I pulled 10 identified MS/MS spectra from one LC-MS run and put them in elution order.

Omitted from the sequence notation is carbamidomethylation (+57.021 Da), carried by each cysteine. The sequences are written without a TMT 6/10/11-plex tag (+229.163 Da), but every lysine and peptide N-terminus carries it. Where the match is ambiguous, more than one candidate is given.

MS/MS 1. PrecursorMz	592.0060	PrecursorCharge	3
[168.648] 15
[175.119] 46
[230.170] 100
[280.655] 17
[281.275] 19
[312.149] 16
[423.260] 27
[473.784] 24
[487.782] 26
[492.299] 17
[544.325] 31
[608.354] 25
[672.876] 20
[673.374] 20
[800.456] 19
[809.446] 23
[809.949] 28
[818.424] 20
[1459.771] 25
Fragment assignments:
| m/z | ion |
|---|---|
| 175.119 | y1 +R |
| 800.456 | y7 |
| 423.260 | b3++ +KEE |
| 487.782 | b4++ +E |
| 544.325 | b5++ +L |
| 608.354 | b6++ +Q |
| 672.876 | b7++ +E |
| 230.170 | tag ion |
| 673.374 | b7++ M+1 |
Top hit: KEEELQEALAR
Certainty: 99%
Formula: C71[13C]8H134N18[15N]2O25
Calculated monoisotopic mass: 1773.0038 Da
Error: -4.3 ppm
Bonds covered: 6 of 10
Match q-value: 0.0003
Protein's organism: Danio rerio

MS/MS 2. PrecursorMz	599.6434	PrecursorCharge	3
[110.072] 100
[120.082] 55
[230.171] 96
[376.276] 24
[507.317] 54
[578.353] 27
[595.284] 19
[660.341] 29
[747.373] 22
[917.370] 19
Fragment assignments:
| m/z | ion |
|---|---|
| 376.276 | y1 +K |
| 507.317 | y2 +M |
| 578.353 | y3 +A |
| 660.341 | b4 |
| 747.373 | b5 +S |
| 110.072 | immonium H |
| 120.082 | immonium F |
| 230.171 | tag ion |
Top hit: DSLDSSFTHAMK
Certainty: 90%
Formula: C72[13C]8H127N17[15N]2O25S
Calculated monoisotopic mass: 1795.9180 Da
Error: -5.4 ppm
Bonds covered: 5 of 11
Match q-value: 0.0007
Protein's organism: Danio rerio

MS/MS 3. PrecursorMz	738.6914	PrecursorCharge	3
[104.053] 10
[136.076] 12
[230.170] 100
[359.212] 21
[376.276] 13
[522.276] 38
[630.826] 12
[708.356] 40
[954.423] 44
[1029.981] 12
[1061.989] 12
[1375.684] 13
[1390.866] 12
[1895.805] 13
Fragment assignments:
| m/z | ion |
|---|---|
| 630.826 | y9++ |
| 1375.684 | y10 +D |
| 359.212 | b1 +E |
| 522.276 | b2 +Y |
| 708.356 | b3 +W |
| 954.423 | b5 +MD |
| 104.053 | immonium M |
| 136.076 | immonium Y |
| 230.170 | tag ion |
Top hit: EYWMDQEGEMKPGR
Certainty: 90%
Formula: C91[13C]8H150N22[15N]2O29S2
Calculated monoisotopic mass: 2213.0651 Da
Error: -5.7 ppm
Bonds covered: 5 of 13
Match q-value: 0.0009
Protein's organism: Danio rerio

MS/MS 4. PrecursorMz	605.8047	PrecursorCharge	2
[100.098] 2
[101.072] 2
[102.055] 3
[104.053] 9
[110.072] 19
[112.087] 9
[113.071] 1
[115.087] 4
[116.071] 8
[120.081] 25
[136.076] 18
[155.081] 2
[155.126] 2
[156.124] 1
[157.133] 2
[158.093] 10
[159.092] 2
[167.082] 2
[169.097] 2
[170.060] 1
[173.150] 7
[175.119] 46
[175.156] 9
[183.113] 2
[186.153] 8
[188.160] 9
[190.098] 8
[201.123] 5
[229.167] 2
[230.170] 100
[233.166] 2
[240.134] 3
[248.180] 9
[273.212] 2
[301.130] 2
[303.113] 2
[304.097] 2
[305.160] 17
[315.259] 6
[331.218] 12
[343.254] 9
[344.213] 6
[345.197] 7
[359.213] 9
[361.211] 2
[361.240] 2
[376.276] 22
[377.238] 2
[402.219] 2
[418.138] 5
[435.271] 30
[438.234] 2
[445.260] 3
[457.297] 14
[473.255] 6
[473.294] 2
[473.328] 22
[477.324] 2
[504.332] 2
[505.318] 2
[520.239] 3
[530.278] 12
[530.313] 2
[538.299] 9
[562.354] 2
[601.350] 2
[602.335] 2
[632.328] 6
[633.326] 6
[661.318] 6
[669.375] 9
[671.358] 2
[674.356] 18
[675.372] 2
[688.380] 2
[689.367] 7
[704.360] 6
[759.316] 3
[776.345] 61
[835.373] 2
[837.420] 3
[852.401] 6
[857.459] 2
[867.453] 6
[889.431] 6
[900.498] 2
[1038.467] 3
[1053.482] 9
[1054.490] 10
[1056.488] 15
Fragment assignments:
| m/z | ion |
|---|---|
| 175.119 | y1 +R |
| 435.271 | y3 +IF |
| 852.401 | y7 |
| 359.213 | b1 +E |
| 473.255 | b2 +N |
| 530.278 | b3 +G |
| 661.318 | b4 +M |
| 776.345 | b5 +D |
| 889.431 | b6 +I |
| 158.093 | y1-NH3 |
| 305.160 | y2-NH3 |
| 835.373 | y7-NH3 |
| 759.316 | b5-NH3 |
| 331.218 | a1 |
| 445.260 | a2 |
| 633.326 | a4 |
| 303.113 | int(NGM) |
| 304.097 | int(GMD) |
| 418.138 | int(NGMD) |
| 102.055 | immonium E |
| 104.053 | immonium M |
| 112.087 | immonium R-NH3 |
| 120.081 | immonium F |
| 230.170 | tag ion |
Top hit: ENGMDIFR
Certainty: 99%
Formula: C49[13C]4H84N13[15N]O16S
Calculated monoisotopic mass: 1209.6015 Da
Error: -5.5 ppm
Bonds covered: 7 of 7
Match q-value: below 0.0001
Likely interfering peptide: DLTDYLSR/2 at m/z 606.33, with y4 538.299, b4 674.356, b5 837.420, y7 867.453

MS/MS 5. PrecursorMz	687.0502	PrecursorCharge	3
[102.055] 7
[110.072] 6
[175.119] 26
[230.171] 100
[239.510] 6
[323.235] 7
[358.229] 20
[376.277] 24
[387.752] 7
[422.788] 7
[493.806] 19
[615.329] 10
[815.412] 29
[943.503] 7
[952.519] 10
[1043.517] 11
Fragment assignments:
| m/z | ion |
|---|---|
| 175.119 | y1 +R |
| 323.235 | y3++ +LK |
| 387.752 | y4++ +E |
| 358.229 | b1 +Q |
| 615.329 | b3 +QE |
| 815.412 | b5 +AE |
| 1043.517 | b7 +VE |
| 102.055 | immonium E |
| 230.171 | tag ion |
Top hit: QQEAEVELEELKR
Certainty: 99%
Formula: C83[13C]8H153N21[15N]2O30
Calculated monoisotopic mass: 2058.1363 Da
Error: -3.6 ppm
Bonds covered: 7 of 12
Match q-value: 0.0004
Protein's organism: Danio rerio

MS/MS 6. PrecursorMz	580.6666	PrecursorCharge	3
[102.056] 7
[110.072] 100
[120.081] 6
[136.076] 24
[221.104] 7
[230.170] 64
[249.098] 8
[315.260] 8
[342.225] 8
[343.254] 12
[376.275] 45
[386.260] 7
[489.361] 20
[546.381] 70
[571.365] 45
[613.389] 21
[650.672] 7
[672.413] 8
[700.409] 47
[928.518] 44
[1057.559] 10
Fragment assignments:
| m/z | ion |
|---|---|
| 376.275 | y1 +K |
| 489.361 | y2 +I |
| 546.381 | y3 +G |
| 342.225 | y4++ +H |
| 343.254 | b1 +I |
| 571.365 | b3 +LD |
| 700.409 | b4 +E |
| 928.518 | b6 +ID |
| 1057.559 | b7 +E |
| 315.260 | a1 |
| 672.413 | a4 |
| 102.056 | immonium E |
| 110.072 | immonium H |
| 230.170 | tag ion |
Top hit: ILDEIDEHGIK
Certainty: 99%
Formula: C72[13C]8H132N16[15N]2O24
Calculated monoisotopic mass: 1738.9871 Da
Error: -5.2 ppm
Bonds covered: 8 of 10
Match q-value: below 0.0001
Protein's organism: Danio rerio

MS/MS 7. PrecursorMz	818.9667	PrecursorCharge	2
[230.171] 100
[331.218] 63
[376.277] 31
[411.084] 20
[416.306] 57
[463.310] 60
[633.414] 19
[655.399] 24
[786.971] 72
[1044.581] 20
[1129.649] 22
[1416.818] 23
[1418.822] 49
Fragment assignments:
| m/z | ion |
|---|---|
| 376.277 | y1 +K |
| 463.310 | y2 +S |
| 633.414 | y4 +AV |
| 331.218 | b1 +T |
| 1129.649 | y10-CH4SO |
| 655.399 | b5-CH4SO |
| 416.306 | a2 |
| 786.971 | p-CH4SO++ |
| 230.171 | tag ion |
Top hit: TIM(ox)GAVGEAVSK
Certainty: 90%
Formula: C65[13C]8H127N15[15N]2O22S
Calculated monoisotopic mass: 1635.9271 Da
Error: -5.1 ppm
Bonds covered: 4 of 11
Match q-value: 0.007
Protein's organism: Danio rerio

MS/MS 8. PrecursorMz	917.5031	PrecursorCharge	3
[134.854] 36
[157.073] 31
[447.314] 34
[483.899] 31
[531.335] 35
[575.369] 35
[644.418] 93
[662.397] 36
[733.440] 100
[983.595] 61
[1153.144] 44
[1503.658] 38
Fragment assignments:
| m/z | ion |
|---|---|
| 447.314 | y2 +AK |
| 575.369 | y4 +GA |
| 662.397 | y5 +S |
| 733.440 | y6 +A |
| 531.335 | b3 +TIS |
| 644.418 | b4 +L |
| 983.595 | b7 +PLE |
Top hit: TISLPLEVSSQTSSSATVASGAAK
Certainty: 90%
Formula: C112[13C]8H206N28[15N]2O42
Calculated monoisotopic mass: 2749.5115 Da
Error: -8.7 ppm
Bonds covered: 7 of 23
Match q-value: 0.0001
Protein's organism: Danio rerio

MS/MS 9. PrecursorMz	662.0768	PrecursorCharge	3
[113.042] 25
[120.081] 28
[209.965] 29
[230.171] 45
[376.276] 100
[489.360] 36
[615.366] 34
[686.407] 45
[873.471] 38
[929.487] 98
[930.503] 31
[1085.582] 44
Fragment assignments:
| m/z | ion |
|---|---|
| 376.276 | y1 +K |
| 489.360 | y2 +L |
| 615.366 | b4 |
| 686.407 | b5 +A |
| 929.487 | b8 +ADG |
| 1085.582 | b10 +VG |
| 230.171 | tag ion |
Top hit: VANTAADGVGIIALLK
Certainty: 90%
Formula: C84[13C]8H160N20[15N]2O25
Calculated monoisotopic mass: 1983.2134 Da
Error: -2.4 ppm
Bonds covered: 6 of 15
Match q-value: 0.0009
Protein's organism: Danio rerio

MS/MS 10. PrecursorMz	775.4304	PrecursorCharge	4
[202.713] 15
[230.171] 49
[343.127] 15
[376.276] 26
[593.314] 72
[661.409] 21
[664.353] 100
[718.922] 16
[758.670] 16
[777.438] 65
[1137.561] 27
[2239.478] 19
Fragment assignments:
| m/z | ion |
|---|---|
| 376.276 | y1 +K |
| 661.409 | y8++ |
| 718.922 | y9++ +D |
| 593.314 | b3 +AYE |
| 664.353 | b4 +A |
| 777.438 | b5 +I |
| 1137.561 | b9 |
| 230.171 | tag ion |
Top hit: AYEAISGTDILDAIDKETSGTLK
Certainty: 90%
Formula: C128[13C]12H231N28[15N]3O46
Calculated monoisotopic mass: 3097.7003 Da
Error: -2.5 ppm
Bonds covered: 7 of 22
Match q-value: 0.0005
Protein's organism: Danio rerio

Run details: Origin (species): Danio rerio. Conditions of this sample: material: testis; time: 21 days exposure. The digest was prepared with trypsin. Source instrument: Q Exactive.